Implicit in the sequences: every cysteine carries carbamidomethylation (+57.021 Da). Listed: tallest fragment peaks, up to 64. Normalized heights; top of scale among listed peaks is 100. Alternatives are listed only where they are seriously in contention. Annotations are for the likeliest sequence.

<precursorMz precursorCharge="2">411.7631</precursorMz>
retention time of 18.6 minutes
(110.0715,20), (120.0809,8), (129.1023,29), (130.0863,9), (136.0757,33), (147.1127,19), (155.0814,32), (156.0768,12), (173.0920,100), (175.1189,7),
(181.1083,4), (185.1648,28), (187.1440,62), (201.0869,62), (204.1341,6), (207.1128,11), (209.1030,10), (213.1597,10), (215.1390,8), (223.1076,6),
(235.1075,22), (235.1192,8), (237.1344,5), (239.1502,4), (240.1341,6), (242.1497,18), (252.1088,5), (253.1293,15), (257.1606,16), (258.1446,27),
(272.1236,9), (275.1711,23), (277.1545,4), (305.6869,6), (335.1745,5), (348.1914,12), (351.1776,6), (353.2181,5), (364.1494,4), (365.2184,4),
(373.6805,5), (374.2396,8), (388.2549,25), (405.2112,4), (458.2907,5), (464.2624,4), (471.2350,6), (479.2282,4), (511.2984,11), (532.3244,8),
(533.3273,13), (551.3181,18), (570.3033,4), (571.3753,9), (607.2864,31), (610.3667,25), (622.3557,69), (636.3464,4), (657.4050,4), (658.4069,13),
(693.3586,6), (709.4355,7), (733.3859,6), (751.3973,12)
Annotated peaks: 147.1127: y1 | 374.2396: y3 | 511.2984: y4 | 610.3667: y5 | 305.6869: y5^2 | 709.4355: y6 | 213.1597: b2 | 129.1023: y1-18 | 130.0863: y1-17 | 658.4069: b6-18 | 185.1648: a2 | 110.0715: imm H
Rank 1: LVVHNLK
Reliability: near certain, 99%
Modifications: none
Precursor mass error: -0.8 ppm
Intensity explained: 19%
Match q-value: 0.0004
Protein match: Large ribosomal subunit protein eL34 (A0A0F7SRT2)
Location: 30-36
Protein's organism: Phaffia rhodozyma
Observed mass: 821.512 Da
Stretches of unproven order: N5-L6

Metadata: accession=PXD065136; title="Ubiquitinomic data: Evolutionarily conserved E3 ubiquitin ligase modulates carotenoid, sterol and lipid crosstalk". Species sampled: Phaffia rhodozyma. Recorded for this sample: strain: CBS 6938; material: cells; time: 12 h culture; extract: K-ε-GG ubiquitin remnant peptide enrichment. Digestion: trypsin. For these measurements the instrument was Q Exactive HF-X and fragmentation was done by HCD.